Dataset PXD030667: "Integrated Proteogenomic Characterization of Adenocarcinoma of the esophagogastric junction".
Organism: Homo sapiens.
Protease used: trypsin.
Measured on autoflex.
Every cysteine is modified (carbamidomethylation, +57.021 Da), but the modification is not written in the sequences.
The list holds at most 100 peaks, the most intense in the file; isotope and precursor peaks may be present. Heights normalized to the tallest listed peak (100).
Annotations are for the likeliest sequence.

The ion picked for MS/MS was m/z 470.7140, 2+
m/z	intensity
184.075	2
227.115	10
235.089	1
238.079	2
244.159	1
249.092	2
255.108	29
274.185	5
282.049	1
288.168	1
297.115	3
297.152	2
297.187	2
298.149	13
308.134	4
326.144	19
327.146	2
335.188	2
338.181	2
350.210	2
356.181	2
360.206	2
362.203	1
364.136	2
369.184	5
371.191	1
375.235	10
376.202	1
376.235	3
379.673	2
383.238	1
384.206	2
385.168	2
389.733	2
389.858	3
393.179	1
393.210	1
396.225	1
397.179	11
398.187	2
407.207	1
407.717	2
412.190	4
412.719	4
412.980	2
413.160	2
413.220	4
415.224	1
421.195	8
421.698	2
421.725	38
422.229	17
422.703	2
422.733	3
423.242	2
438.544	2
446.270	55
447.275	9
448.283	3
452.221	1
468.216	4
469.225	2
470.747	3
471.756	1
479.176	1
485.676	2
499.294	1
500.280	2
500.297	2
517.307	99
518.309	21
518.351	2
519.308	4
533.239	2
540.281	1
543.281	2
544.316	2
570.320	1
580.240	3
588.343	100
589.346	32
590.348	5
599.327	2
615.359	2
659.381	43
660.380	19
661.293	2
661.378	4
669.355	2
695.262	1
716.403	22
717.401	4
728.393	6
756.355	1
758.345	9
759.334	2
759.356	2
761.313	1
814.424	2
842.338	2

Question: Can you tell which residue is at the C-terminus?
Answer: Arginine, written R.

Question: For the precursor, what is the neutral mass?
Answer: Subtract 1.00728 from the m/z and multiply the result by 2: 939.413 Da.

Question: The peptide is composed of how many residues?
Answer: A total of 10 residues.

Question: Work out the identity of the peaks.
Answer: {"255.108": "b4-H3PO4", "274.185": "y2", "282.049": "b3", "326.144": "b5-H3PO4", "327.146": "b5-H3PO4 13C", "375.235": "y3", "376.235": "y3 13C", "397.179": "b6-H3PO4", "421.725": "parent-H3PO4^2", "422.229": "parent-H3PO4^2 13C", "422.733": "parent-H3PO4^2 13C2", "446.270": "y4", "447.275": "y4 13C", "468.216": "b7-H3PO4", "499.294": "y5-H2O", "500.280": "y5-NH3", "517.307": "y5", "518.309": "y5 13C", "519.308": "y5 13C2", "588.343": "y6", "589.346": "y6 13C", "590.348": "y6 13C2", "659.381": "y7", "660.380": "y7 13C", "661.378": "y7 13C2", "716.403": "y8", "717.401": "y8 13C"}

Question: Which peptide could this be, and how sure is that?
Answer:
  GS[Phospho]GAAAATVR [0.99]

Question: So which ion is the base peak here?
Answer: mz=588.343; ion=y6; description=the last 6 residues (AAATVR), charge 1+

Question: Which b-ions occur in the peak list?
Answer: b3.